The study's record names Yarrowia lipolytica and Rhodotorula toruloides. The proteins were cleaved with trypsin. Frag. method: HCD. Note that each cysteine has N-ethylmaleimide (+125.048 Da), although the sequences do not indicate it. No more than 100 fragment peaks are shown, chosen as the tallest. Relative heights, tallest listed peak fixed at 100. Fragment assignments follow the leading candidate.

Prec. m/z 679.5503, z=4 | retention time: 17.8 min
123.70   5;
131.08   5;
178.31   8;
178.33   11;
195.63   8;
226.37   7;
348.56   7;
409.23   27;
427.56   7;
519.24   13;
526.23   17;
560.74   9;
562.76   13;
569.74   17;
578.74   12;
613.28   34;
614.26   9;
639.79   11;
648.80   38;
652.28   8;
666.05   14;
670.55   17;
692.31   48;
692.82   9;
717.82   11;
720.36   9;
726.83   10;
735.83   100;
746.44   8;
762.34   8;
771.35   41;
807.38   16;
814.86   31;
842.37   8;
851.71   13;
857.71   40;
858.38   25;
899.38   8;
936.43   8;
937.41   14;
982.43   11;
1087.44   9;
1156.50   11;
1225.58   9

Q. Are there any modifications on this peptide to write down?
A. No, there is none to report.

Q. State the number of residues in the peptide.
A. It has 28 residues.

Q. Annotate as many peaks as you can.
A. 409.23 y3, 720.36 y6, 807.38 y7, 936.43 y8, 519.24 y9^2, 562.76 y10^2, 613.28 y11^2, 648.80 y12^2, 692.31 y13^2, 735.83 y14^2, 771.35 y15^2, 814.86 y16^2, 858.38 y17^2, 937.41 y19^2, 857.71 y26^3, 842.37 b9, 899.38 b10, 639.79 y12-H2O^2, 726.83 y14-H2O^2, 762.34 y15-H2O^2, 982.43 b11-H2O, 1156.50 b13-H2O, 578.74 b13-H2O^2, 614.26 b14-H2O^2

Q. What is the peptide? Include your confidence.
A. {"GSDSSAHSIGTSSASSATSTESSSHPHR": "99%"}

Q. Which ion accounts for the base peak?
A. The peak at m/z 735.83 is the ion y14^2, which here means the last 14 residues (SSATSTESSSHPHR), charge 2+.

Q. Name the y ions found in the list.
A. y3, y6, y7, y8, y9, y10, y11, y12, y13, y14, y15, y16, y17, y19 and y26.

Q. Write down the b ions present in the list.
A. b9 and b10.